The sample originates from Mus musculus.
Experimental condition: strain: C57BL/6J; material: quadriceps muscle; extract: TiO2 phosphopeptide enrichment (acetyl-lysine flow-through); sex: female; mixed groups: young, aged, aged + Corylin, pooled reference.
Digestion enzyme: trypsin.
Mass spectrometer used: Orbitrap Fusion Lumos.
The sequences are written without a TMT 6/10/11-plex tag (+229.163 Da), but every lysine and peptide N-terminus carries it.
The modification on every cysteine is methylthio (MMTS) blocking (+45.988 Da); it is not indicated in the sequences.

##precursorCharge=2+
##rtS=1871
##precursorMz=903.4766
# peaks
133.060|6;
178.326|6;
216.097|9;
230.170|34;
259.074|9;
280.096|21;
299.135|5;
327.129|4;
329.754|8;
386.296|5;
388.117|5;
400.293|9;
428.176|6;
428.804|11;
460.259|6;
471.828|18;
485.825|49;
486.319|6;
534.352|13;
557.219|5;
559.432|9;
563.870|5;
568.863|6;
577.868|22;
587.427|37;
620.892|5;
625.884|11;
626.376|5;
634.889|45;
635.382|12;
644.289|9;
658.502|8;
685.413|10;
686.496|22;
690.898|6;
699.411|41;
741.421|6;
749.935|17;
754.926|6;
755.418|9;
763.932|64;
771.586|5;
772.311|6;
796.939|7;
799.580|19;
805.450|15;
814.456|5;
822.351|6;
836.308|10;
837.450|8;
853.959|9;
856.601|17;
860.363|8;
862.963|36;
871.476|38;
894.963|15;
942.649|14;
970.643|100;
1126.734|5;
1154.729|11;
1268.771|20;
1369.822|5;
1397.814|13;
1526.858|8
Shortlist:
- KVLGNPSNEEM(ox)N | very strong
Theoretical neutral mass: 1804.9395 Da
Bonds covered: 11 of 11
Peptide ends: one end was not made by the enzyme
Residues the ladder does not order: none
Annotated peaks: 133.060: y1, 216.097: y2-CH4SO, 230.170: tag ion, 280.096: y2, 299.135: int. NPS, 428.176: int. PSNE, 534.352: b6++, 557.219: int. PSNEE, 559.432: a1, 568.863: b7-H2O++, 577.868: b7++, 587.427: b1, 625.884: b8-H2O++, 626.376: b8-NH3++, 634.889: b8++, 658.502: a2, 686.496: b2, 690.898: b9-NH3++, 699.411: b9++, 754.926: b10-H2O++, 755.418: b10-NH3++, 763.932: b10++, 771.586: a3, 772.311: y7-CH4SO, 799.580: b3, 836.308: y7, 837.450: b11++, 856.601: b4, 871.476: precursor-CH4SO++, 894.963: precursor-NH3++, 942.649: a5, 970.643: b5, 1126.734: a7, 1154.729: b7, 1268.771: b8, 1369.822: a9, 1397.814: b9, 1526.858: b10